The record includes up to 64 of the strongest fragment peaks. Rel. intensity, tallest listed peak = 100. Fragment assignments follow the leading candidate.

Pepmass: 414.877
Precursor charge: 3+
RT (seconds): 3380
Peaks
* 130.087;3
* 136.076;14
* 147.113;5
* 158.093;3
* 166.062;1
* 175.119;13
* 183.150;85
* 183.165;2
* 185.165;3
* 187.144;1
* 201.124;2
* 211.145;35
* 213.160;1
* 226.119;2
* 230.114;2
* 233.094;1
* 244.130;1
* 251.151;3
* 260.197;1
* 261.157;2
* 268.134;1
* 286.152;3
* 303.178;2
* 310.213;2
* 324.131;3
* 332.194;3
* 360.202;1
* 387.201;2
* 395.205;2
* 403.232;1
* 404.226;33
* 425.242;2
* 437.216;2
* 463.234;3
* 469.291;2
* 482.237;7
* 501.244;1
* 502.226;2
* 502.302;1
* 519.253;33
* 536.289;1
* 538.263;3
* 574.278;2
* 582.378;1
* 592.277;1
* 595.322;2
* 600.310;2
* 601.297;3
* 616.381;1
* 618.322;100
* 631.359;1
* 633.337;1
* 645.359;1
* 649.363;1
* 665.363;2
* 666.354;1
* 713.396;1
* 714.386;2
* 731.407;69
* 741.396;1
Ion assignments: y1 = 147.113, y2 = 261.157, y3 = 332.194, y4 = 463.234, y5 = 592.277, b3 = 324.131, b4 = 437.216, b5 = 538.263, y1-NH3 = 130.087, y2-NH3 = 244.130, b6-H2O = 633.337
ID: DAHLTLEMANK (0.90)
Modifications: none
Elemental formula: C52H87N15O18S
Share of listed intensity explained: 5%
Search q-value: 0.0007
Order not fixed by the main ion series: D1-H3

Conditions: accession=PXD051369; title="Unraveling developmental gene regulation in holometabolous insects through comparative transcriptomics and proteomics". The sample was taken from Bombyx mori. Experimental condition: material: whole animal; time: pupa, day 3 post-pupation; stage: pupa. Protease for the digest: trypsin. Acquisition: HCD on Orbitrap Exploris 480.